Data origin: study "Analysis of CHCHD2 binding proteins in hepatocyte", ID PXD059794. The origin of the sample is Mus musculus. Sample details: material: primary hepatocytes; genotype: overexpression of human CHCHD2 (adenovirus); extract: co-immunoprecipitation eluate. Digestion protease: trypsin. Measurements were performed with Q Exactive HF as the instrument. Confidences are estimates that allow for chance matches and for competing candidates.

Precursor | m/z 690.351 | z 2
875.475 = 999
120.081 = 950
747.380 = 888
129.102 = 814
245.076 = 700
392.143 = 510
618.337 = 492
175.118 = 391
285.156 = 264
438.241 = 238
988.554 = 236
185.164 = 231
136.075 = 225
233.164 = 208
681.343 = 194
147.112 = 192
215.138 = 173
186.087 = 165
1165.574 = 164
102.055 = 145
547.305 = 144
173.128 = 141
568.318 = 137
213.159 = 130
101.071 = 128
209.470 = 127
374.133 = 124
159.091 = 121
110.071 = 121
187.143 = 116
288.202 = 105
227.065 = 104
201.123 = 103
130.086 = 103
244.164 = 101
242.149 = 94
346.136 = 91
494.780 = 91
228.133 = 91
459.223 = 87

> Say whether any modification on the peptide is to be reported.
None.

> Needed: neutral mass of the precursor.
That works out to 1378.687 Da: (m/z − 1.00728) × 2.

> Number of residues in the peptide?
It contains 11 residues.

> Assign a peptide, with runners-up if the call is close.
EDFIKEAMQIR
Match probability: 0.99

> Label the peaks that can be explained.
175.118 → y1+
288.202 → y2+
547.305 → y4+
618.337 → y5+
747.380 → y6+
875.475 → y7+
438.241 → y7++
988.554 → y8+
494.780 → y8++
568.318 → y9++
245.076 → b2+
392.143 → b3+
227.065 → b2-H2O+
374.133 → b3-H2O+
102.055 → a1+
681.343 → prec-H2O++
242.149 → internal-QI
101.071 → Q immonium
120.081 → F immonium